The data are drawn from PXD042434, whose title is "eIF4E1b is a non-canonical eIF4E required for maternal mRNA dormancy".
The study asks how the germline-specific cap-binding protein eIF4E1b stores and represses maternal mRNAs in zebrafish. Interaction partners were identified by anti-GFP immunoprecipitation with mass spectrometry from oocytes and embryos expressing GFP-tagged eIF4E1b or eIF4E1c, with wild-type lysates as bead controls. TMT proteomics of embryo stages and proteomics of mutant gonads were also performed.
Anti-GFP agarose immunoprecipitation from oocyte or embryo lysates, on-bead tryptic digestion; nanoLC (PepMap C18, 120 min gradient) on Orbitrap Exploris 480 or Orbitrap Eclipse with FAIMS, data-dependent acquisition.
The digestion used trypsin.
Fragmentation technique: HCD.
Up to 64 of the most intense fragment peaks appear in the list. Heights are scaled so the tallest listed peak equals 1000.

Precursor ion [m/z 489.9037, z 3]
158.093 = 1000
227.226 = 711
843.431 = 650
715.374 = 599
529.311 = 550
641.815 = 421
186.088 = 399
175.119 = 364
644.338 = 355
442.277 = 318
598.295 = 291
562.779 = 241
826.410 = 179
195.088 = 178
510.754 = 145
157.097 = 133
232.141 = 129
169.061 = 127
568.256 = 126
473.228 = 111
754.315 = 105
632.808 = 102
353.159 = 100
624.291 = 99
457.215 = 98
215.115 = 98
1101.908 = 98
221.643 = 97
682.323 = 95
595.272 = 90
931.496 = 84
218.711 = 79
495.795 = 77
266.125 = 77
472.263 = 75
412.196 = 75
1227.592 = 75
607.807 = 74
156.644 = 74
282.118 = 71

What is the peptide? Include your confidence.
NASASGHQADSPLGR, probability 99%

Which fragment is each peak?
a2	158.093
y8	843.431
y7	715.374
y5	529.311
y13^2+	641.815
b2	186.088
y1	175.119
y6	644.338
y4	442.277
y12^2+	598.295
y11^2+	562.779
y8-NH3	826.410
int(GH)	195.088
y2	232.141
b2-NH3	169.061
y13-H2O^2+	632.808
int(ASGH)	353.159
y2-NH3	215.115
y4^2+	221.643
int(HQ)	266.125
int(SGH)	282.118

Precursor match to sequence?
Error +2.1 ppm vs. calculated m/z 489.9027.

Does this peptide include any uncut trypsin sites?
No missed sites.

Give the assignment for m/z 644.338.
Assignment for m/z 644.338: y6, i.e. the last 6 residues (DSPLGR), charge 1+.

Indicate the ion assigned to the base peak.
The ion at m/z 158.093 is a2, corresponding to the first 2 residues (NA), charge 1+, minus CO.